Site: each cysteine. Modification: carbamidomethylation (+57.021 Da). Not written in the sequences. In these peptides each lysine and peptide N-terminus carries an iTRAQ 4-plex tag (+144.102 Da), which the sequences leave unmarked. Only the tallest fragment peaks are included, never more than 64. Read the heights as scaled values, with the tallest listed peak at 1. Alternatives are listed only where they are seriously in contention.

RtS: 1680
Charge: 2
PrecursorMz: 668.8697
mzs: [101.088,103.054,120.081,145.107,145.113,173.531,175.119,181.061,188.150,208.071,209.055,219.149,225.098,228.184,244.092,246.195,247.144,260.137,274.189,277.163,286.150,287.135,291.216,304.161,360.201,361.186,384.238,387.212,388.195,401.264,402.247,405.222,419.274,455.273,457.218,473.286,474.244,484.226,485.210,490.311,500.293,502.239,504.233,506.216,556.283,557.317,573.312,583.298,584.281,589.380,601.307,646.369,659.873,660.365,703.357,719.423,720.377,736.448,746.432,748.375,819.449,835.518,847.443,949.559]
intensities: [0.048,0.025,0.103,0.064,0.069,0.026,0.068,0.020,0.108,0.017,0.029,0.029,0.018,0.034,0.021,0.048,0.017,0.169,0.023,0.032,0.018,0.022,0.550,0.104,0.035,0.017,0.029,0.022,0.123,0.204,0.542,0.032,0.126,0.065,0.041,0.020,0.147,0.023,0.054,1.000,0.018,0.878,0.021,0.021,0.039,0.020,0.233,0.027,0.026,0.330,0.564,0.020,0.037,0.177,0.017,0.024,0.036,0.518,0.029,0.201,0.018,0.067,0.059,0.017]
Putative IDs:
  DQNVFVAQK (90%)
PTMs: only the fixed ones
Formula: C54[13C]6H97N15[15N]2O17
Monoisotopic mass: 1335.7390 Da
Backbone bonds with an ion: 8 of 8
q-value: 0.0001
Source protein: Collagen alpha-3(VI) chain (COL6A3, P12111)
Residues: 1848-1856
Organism: Homo sapiens
Stretches of unproven order: none
Fragment annotation:
ion	m/z
immonium F	120.08
int. VF-CO	219.15
int. VF	247.14
b1	260.14
y1-NH3	274.19
y1	291.22
a2	360.20
int. NVF	361.19
b2	388.20
y2-H2O	401.26
y2-NH3	402.25
y2	419.27
y3-NH3	473.29
a3	474.24
b3-H2O	484.23
b3-NH3	485.21
y3	490.31
b3	502.24
a4	573.31
b4-H2O	583.30
b4-NH3	584.28
y4	589.38
b4	601.31
precursor-H2O^2	659.87
precursor-NH3^2	660.37
y5-NH3	719.42
a5	720.38
y5	736.45
b5	748.38
a6	819.45
y6	835.52
b6	847.44
y7	949.56

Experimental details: Sample: Homo sapiens. Conditions of this sample: material: brain vessel tissue; groups in itraq mix: control and three intracranial aneurysm subgroups (pooled). Digestion: trypsin. The fragmentation method was HCD, and the measurements were made on LTQ Orbitrap.